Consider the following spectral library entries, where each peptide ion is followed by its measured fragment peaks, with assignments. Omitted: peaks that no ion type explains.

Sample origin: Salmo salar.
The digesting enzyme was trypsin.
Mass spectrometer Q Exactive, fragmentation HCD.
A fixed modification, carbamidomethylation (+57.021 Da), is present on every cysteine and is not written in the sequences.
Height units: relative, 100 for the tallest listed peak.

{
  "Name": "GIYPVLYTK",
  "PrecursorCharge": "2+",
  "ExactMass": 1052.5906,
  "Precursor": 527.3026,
  "data": [[129.102,8.2,"y1-H2O"],[130.086,3.2,"y1-NH3"],[136.076,100.0,"immonium Y"],[143.118,36.6,"a2"],[147.113,7.3,"y1"],[169.134,14.3,"int. PV-CO"],[171.113,8.7,"b2"],[185.165,3.1,"int. VL-CO"],[197.128,14.5,"int. PV"],[213.159,1.4,"int. VL"],[230.149,1.8,"y2-H2O"],[233.128,3.3,"int. YP-CO"],[248.160,8.2,"y2"],[249.160,2.3,"int. IY-CO"],[261.124,2.5,"int. YP"],[277.156,1.9,"int. IY"],[310.213,12.7,"int. PVL"],[360.192,3.6,"int. YPV"],[360.718,15.9,"y6^2+"],[378.203,1.4,"int. LYT"],[411.221,8.9,"y3"],[442.250,1.3,"y7^2+"],[473.275,6.9,"int. IYPV"],[524.308,12.4,"y4"],[623.379,6.7,"y5"],[702.416,2.4,"y6-H2O"],[720.428,25.7,"y6"],[883.484,6.0,"y7"]]
}
Probability correct: 99%